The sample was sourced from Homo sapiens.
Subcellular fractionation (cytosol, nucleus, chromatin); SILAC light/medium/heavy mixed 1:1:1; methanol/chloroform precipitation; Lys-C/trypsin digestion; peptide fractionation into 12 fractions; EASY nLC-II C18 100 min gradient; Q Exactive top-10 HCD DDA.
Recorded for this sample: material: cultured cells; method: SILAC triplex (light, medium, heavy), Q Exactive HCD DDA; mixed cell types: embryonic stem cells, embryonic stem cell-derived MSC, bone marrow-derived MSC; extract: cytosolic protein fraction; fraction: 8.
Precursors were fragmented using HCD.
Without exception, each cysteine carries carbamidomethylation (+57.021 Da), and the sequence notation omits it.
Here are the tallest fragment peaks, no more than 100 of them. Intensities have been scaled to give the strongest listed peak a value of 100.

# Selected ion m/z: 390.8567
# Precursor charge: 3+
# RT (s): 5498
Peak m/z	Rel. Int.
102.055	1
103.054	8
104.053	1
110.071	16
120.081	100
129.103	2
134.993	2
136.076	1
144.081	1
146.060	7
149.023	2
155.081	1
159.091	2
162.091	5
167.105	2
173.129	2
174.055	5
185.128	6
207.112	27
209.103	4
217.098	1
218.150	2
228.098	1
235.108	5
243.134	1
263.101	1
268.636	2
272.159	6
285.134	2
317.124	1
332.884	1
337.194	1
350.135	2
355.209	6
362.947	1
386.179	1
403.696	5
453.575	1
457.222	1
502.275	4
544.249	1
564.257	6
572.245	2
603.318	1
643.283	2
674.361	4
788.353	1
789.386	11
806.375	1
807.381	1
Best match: FSFDATFHAK - confident, 99%
Modifications: none
Formula: C56H75N13O15
Mass error: -2.0 ppm
Share of listed intensity explained: 70%
From protein: Caspase-3 (CASP3, P42574)
Measured neutral mass: 1169.548 Da
Order not fixed by the main ion series: F1-S2, A9-K10
Interpreted peaks: immonium F at 120.081, a2 at 207.112, immonium H at 110.071, y7 at 789.386, y3 at 355.209, b2 at 235.108, y6 at 674.361, y4 at 502.275, int. HA at 209.103, int. SFD at 350.135, y1-H2O at 129.103, int. FH at 285.134, y2 at 218.150, int. ATFH at 457.222, b2-H2O at 217.098, y5 at 603.318, int. FD at 263.101, int. TFH at 386.179